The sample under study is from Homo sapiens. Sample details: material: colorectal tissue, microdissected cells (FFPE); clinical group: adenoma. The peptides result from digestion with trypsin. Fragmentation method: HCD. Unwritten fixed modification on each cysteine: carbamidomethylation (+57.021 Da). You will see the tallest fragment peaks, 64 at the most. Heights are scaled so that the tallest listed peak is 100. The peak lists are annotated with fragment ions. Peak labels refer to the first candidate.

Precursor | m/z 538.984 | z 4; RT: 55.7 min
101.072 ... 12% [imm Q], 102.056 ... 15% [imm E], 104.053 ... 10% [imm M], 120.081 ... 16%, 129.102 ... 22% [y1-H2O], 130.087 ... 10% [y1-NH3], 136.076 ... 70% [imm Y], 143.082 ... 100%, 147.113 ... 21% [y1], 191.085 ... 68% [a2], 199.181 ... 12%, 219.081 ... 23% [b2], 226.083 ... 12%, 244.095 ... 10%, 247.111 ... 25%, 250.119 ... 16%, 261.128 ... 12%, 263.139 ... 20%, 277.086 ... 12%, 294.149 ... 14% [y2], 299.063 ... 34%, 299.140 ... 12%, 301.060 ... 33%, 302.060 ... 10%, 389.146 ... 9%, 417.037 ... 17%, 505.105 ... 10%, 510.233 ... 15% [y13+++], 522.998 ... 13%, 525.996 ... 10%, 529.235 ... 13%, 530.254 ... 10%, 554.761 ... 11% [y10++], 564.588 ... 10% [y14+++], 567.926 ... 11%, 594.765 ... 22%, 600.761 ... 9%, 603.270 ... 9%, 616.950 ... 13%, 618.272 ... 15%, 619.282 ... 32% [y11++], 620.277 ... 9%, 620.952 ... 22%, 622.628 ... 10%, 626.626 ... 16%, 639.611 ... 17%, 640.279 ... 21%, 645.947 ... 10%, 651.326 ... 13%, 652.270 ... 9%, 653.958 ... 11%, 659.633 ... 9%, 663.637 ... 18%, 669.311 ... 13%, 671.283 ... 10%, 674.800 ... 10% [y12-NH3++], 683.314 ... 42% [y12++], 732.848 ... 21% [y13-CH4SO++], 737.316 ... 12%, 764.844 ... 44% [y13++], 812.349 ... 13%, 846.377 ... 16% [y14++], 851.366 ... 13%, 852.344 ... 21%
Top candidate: SMENYYQESGRAGRDDM(+15.99)K
ID confidence: 0.99
Competing matches: none
Modifications: oxidation on M17; Theoretical neutral mass: 2151.8950 Da; Explained intensity: 39%; Bonds covered: 8 of 17; Residues whose order the peaks leave open: S1-M2, E3-N4, S9-D16